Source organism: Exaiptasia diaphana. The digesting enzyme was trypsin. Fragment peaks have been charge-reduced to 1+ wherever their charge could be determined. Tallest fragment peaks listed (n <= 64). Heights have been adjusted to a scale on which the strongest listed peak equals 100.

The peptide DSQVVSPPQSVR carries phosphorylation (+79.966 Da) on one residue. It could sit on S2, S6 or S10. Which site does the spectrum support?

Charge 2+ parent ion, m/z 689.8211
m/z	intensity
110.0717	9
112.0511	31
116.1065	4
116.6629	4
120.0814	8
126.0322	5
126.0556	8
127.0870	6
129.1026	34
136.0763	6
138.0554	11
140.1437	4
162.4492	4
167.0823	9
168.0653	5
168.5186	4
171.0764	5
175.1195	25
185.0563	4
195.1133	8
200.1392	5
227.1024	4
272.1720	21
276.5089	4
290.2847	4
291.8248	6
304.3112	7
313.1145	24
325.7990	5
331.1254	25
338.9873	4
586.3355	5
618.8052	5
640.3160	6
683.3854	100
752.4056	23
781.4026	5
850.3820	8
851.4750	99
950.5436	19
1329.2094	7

The site is S6: DSQVVS(+79.97)PPQSVR. There is a fit between b3 at 331.1254 and y7 at 850.3820 and S6, and none between b3 at 331.1254 and y7 at 850.3820 and S2. There is a fit between y5 at 586.3355 and y6 at 683.3854 and S6, and none between y5 at 586.3355 and y6 at 683.3854 and S10.

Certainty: almost certain, 99%
Fragment ions: {"175.1195": "y1", "586.3355": "y5", "683.3854": "y6", "850.3820": "y7", "331.1254": "b3", "752.4056": "y7-H3PO4", "851.4750": "y8-H3PO4", "950.5436": "y9-H3PO4", "185.0563": "b2-H2O", "313.1145": "b3-H2O", "195.1133": "int(PP)"}